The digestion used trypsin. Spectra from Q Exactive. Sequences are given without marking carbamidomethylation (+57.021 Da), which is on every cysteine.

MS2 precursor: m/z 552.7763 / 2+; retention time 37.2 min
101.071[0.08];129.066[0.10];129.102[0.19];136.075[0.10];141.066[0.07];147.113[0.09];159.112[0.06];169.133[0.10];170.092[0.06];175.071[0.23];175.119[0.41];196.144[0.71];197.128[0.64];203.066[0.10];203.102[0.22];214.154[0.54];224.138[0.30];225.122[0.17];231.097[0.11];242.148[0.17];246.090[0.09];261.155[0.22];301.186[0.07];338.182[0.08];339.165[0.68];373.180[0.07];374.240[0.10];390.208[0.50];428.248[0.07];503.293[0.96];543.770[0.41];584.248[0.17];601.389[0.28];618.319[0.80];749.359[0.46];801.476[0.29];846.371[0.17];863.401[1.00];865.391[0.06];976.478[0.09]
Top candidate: QLNMDLSQR, probability 0.99
PTMs: none | Calculated monoisotopic mass: 1103.5393 Da | Error: -1.2 ppm | Intensity explained: 65% | Bond coverage: 7 of 8 | Observed mass: 1103.538 Da | Residues the ladder does not order: S7-Q8
Peak identities: 863.40 [y7] | 503.29 [y4] | 618.32 [y5] | 339.17 [b3-NH3] | 214.15 [a2] | 390.21 [y3] | 749.36 [y6] | 175.12 [y1] | 543.77 [precursor-H2O++] | 224.14 [b2-H2O] | 225.12 [b2-NH3] | 242.15 [b2] | 584.25 [b5-H2O] | 846.37 [y7-NH3] | 246.09 [int(NM)] | 976.48 [y8] | 101.07 [a1] | 338.18 [b3-H2O] | 373.18 [y3-NH3]